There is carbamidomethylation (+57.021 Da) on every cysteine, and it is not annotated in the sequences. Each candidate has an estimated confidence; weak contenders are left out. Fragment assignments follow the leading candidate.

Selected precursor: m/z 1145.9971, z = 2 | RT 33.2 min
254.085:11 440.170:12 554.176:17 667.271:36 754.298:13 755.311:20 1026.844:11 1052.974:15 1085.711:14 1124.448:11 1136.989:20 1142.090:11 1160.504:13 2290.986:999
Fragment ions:
parent	2290.986
b(6)	667.271
parent-H2O++	1136.989
b(5)	554.176
y(19)++	1052.974
b(7)	754.298
b(11)	1124.448
Peptide candidates:
* ADHDDLSPDSAPPWDEAPAER (confidence 0.90)
Modifications: none
Monoisotopic mass: 2289.9774 Da
Precursor mass error: +1.0 ppm
Bond coverage: 5 of 20
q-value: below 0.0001
Measured neutral mass: 2289.980 Da

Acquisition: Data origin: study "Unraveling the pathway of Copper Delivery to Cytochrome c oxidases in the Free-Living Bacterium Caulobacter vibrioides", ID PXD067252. The sample material stems from Caulobacter vibrioides NA1000. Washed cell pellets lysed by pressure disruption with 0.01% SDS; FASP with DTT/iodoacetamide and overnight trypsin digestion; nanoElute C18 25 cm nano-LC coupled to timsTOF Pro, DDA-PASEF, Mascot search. Conditions of this sample: strain: NA1000; material: whole cells. Proteins were proteolysed with trypsin. The instrument in this experiment was timsTOF Pro.